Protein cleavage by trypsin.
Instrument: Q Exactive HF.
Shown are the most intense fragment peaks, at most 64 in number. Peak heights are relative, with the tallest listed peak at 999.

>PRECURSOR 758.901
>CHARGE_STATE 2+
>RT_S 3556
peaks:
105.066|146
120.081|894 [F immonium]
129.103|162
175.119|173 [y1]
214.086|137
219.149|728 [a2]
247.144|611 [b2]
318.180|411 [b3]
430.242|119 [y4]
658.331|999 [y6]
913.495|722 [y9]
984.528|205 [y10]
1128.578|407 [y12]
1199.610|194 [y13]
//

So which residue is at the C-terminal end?
That is arginine (R).

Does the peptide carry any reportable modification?
Negative.

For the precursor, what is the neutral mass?
Using (m/z − 1.00728) × 2, the mass is 1515.787 Da.

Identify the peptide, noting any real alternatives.
* VFAAGSAGVVPMPTGR: 0.99